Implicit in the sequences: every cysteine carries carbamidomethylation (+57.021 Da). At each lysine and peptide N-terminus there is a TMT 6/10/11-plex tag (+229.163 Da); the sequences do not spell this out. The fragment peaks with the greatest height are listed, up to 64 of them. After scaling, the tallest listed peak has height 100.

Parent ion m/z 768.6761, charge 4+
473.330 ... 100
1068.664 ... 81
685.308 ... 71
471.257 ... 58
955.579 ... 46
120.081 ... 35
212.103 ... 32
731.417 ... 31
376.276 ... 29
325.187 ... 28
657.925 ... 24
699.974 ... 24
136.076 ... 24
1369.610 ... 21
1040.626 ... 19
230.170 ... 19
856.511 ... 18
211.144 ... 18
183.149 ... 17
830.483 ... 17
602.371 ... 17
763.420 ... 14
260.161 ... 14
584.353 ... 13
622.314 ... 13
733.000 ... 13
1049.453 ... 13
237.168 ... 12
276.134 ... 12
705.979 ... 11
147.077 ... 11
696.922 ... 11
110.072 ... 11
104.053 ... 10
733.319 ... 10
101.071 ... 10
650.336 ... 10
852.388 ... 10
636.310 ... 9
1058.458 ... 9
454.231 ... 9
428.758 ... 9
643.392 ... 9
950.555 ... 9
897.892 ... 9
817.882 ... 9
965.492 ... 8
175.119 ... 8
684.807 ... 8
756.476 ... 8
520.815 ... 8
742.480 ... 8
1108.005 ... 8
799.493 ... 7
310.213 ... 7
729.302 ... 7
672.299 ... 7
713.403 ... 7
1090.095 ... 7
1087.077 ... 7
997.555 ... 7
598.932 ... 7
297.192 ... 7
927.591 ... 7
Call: EQYLMAISDKDQQLGHLQNLLR (0.90)
Molecular formula: C129[13C]8H225N35[15N]2O40S
Calculated mass: 3070.6639 Da
Intensity explained: 13%
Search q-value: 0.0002
Source protein: Golgin B1 (Golgb1, G3V6A8)
Location: 2937-2958
Taxon: Rattus norvegicus
Identified fragments:
473.330 ... 100 none
1068.664 ... 81 none
685.308 ... 71 none
471.257 ... 58 none
955.579 ... 46 none
120.081 ... 35 none
212.103 ... 32 none
731.417 ... 31 none
376.276 ... 29 none
325.187 ... 28 none
657.925 ... 24 none
699.974 ... 24 none
136.076 ... 24 imm(Y)
1369.610 ... 21 none
1040.626 ... 19 none
230.170 ... 19 intact tag
856.511 ... 18 none
211.144 ... 18 none
183.149 ... 17 none
830.483 ... 17 none
602.371 ... 17 none
763.420 ... 14 b4
260.161 ... 14 none
584.353 ... 13 none
622.314 ... 13 none
733.000 ... 13 none
1049.453 ... 13 none
237.168 ... 12 none
276.134 ... 12 none
705.979 ... 11 none
147.077 ... 11 none
696.922 ... 11 none
110.072 ... 11 imm(H)
104.053 ... 10 imm(M)
733.319 ... 10 none
101.071 ... 10 imm(Q)
650.336 ... 10 b3
852.388 ... 10 none
636.310 ... 9 none
1058.458 ... 9 none
454.231 ... 9 none
428.758 ... 9 none
643.392 ... 9 y5
950.555 ... 9 y8
897.892 ... 9 none
817.882 ... 9 none
965.492 ... 8 b6
175.119 ... 8 y1
684.807 ... 8 none
756.476 ... 8 y6
520.815 ... 8 none
742.480 ... 8 none
1108.005 ... 8 none
799.493 ... 7 none
310.213 ... 7 none
729.302 ... 7 none
672.299 ... 7 none
713.403 ... 7 none
1090.095 ... 7 none
1087.077 ... 7 none
997.555 ... 7 y15^2
598.932 ... 7 none
297.192 ... 7 none
927.591 ... 7 none

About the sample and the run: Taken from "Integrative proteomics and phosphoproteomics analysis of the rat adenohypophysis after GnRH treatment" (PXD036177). Origin (species): Rattus norvegicus. The sample: material: adenohypophysis; multiplexed conditions: negative control and GnRH (gonadorelin) treated. Enzymatic digestion was performed using trypsin. The fragmentation method was HCD, and the measurements were made on Q Exactive HF.